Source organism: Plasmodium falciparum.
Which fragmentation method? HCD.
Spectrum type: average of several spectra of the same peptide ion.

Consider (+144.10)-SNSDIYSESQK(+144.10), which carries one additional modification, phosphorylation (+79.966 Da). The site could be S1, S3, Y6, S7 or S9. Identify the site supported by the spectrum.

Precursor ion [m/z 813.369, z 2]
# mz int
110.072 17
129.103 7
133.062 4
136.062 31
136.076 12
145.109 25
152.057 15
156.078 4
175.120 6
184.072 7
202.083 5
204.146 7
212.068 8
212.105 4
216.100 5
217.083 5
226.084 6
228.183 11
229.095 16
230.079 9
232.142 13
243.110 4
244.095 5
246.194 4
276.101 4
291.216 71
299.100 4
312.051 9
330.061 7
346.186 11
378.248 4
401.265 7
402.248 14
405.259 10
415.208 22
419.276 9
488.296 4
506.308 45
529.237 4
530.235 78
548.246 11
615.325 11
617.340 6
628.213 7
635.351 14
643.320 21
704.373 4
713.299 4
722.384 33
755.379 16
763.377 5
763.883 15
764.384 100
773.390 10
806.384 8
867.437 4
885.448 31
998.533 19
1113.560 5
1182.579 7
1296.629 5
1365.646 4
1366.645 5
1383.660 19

(+144.10)-SNS(+79.97)DIYSESQK(+144.10), with S3 as the site. A fit to b1 at 232.142 and b2 at 346.186 is obtained with S3 and not with S1. b4 at 628.213, y6 at 885.448 and y7 at 998.533 can be explained by S3 but not by Y6. Agreement with y5 at 722.384, y6 at 885.448 and y7 at 998.533 is found for S3 but not for S7.

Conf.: very high
Ion assignments: y1 +K(+144.10) at 291.216, y2 +Q at 419.276, y3 +S at 506.308, y4 +E at 635.351, y5 +S at 722.384, y6 +Y at 885.448, y7 +I at 998.533, y8 +D at 1113.560, b1 +(+144.10)-S at 232.142, b2 +N at 346.186, b4 +S(+79.97)D at 628.213, y2-H2O at 401.265, y2-NH3 at 402.248, y3-H2O at 488.296, y4-H2O at 617.340, y5-H2O at 704.373, y6-H2O at 867.437, y9-H3PO4 at 1182.579, y10-H3PO4 at 1296.629, b3-H3PO4 at 415.208, b4-H3PO4 at 530.235, b5-H3PO4 at 643.320, b6-H3PO4 at 806.384, a1 at 204.146, p-H3PO4^2 at 764.384, internal SQ at 216.100, internal SE at 217.083, immonium Y at 136.076, tag ion at 145.109